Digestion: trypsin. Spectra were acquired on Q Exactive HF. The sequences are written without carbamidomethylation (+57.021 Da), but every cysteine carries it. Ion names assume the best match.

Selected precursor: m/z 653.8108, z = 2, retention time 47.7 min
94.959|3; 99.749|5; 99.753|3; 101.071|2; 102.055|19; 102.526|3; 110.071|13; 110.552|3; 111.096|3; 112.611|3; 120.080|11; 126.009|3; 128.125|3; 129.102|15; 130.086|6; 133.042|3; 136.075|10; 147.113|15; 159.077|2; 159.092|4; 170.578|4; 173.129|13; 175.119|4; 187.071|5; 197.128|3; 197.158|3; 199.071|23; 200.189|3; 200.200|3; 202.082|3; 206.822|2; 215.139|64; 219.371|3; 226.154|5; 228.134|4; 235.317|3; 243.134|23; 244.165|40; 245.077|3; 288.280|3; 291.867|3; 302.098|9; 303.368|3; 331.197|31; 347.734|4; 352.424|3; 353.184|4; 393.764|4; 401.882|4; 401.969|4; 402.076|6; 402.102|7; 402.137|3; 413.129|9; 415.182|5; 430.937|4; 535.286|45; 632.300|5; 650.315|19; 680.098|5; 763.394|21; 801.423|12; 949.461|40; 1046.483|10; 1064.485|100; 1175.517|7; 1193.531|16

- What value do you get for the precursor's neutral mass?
  M = (m/z − 1.00728) × 2 = 1305.607 Da.

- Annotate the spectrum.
  y1 (147.113), y2 (244.165), y3 (331.197), y5 (535.286), y6 (650.315), y7 (763.394), y9 (949.461), y10 (1064.485), y11 (1193.531), b2 (243.134), b4 (415.182), y1-H2O (129.102), y1-NH3 (130.086), y2-H2O (226.154), y6-H2O (632.300), y10-H2O (1046.483), y11-H2O (1175.517), a2 (215.139), internal-GE-CO (159.077), internal-GE (187.071), internal-EN[+0.9840] (245.077), internal-EN[+0.9840]G (302.098), imm E (102.055), imm F (120.080)

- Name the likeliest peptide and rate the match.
  IEN[+0.9840]GELDGFSPK, 99%